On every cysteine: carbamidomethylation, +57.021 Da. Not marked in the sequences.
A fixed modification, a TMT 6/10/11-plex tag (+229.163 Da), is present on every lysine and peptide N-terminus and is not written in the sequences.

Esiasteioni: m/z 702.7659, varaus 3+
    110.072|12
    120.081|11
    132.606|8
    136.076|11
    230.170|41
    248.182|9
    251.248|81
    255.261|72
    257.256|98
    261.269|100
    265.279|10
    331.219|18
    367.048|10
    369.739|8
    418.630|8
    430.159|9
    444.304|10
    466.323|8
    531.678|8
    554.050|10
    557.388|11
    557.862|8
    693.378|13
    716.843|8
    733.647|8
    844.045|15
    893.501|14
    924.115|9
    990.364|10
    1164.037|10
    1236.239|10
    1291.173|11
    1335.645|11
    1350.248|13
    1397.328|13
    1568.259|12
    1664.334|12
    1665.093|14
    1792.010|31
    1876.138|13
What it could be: {"TILGKLESLEMGK": "fairly confident"}
Modifications: only the fixed ones
Formula: C86[13C]12H171N18[15N]3O26S
Theoretical neutral mass: 2105.2738 Da
Precursor error: +1.0 ppm
Intensity explained: 14%
From protein: aldehyde dehydrogenase (NAD(+)) (MGAL_10B063889, A0A8B6H615)
Neutral mass: 2105.276 Da
Fragment ions:
693.378,y4
893.501,y6 +SL
331.219,b1 +T
444.304,b2 +I
557.388,b3 +L
230.170,whole tag

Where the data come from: The sample was sourced from Mytilus galloprovincialis. Sample details: run type: fraction series; material: gills; mixed conditions: control, solvent control (acetone) and TDCPP 10 µg/L at 7 and 28 days; extract: high pH reversed-phase peptide fraction; fraction: fraction 7. Cleaved with trypsin. For these measurements the instrument was LTQ Orbitrap Elite.